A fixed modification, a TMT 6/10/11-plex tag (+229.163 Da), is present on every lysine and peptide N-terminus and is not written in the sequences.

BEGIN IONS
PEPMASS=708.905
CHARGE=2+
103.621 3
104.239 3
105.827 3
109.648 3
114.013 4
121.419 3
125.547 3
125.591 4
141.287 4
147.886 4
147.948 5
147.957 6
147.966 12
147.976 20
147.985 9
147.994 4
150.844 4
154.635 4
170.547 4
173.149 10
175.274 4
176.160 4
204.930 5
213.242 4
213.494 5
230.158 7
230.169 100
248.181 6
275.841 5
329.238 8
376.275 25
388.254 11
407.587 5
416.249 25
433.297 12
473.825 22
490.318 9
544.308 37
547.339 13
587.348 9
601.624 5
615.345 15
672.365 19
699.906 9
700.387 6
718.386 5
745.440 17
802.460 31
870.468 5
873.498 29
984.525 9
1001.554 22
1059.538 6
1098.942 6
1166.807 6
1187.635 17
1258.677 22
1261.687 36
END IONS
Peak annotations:
- intact tag, 230.169
- y1, 376.275
- a1, 388.254
- b1, 416.249
- y2, 433.297
- y3, 490.318
- b2, 544.308
- y4, 547.339
- a3, 587.348
- b3, 615.345
- b4, 672.365
- p-NH3^2, 700.387
- y6, 745.440
- y7, 802.460
- b6, 870.468
- y8, 873.498
- y9, 1001.554
Top hit: WQAGPTGGGK (very high, 99%)
Monoisotopic mass: 1415.7927 Da | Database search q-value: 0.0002 | Residues whose order the peaks leave open: P5-T6

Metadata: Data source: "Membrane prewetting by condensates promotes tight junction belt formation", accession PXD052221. The material is from Canis lupus familiaris. Sample conditions: strain: MDCK-II. Protein cleavage by trypsin. Note that the instrument was Orbitrap Fusion Lumos.